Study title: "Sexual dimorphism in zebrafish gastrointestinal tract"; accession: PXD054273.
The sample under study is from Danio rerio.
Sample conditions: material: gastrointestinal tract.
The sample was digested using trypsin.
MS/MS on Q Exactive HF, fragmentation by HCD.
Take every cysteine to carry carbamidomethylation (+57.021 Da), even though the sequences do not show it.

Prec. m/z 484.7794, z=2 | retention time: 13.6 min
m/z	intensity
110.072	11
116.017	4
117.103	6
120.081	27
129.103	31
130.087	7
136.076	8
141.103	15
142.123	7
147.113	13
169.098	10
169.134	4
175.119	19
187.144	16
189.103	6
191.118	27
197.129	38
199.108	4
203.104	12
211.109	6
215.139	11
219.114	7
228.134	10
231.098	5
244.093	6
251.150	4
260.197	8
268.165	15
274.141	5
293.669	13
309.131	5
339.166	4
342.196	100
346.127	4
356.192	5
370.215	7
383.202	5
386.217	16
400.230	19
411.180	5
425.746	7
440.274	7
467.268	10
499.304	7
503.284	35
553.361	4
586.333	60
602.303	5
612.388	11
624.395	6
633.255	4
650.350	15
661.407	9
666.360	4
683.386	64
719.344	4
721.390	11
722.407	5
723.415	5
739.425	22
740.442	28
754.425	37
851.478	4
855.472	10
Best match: LTAPPVNTR - 99%
Modifications: none | Formula: C42H73N13O13 | Calculated monoisotopic mass: 967.5451 Da | Explained intensity: 46% | Bonds covered: 5 of 8 | Protein match: Stalled ribosome sensor GCN1 (gcn1, A0AC58G8S1) | Residues: 2080-2088 | Taxon: Danio rerio | Precursor neutral mass: 967.544 Da | Order not shown by the fragments: P5-T8
Annotated peaks: 175.119 (y1 +R), 586.333 (y5), 293.669 (y5++), 683.386 (y6 +P), 342.196 (y6++), 754.425 (y7 +A), 855.472 (y8 +T), 215.139 (b2 +LT), 666.360 (y6-NH3), 197.129 (b2-H2O), 268.165 (b3-H2O), 187.144 (a2), 141.103 (internal AP-CO), 169.098 (internal AP)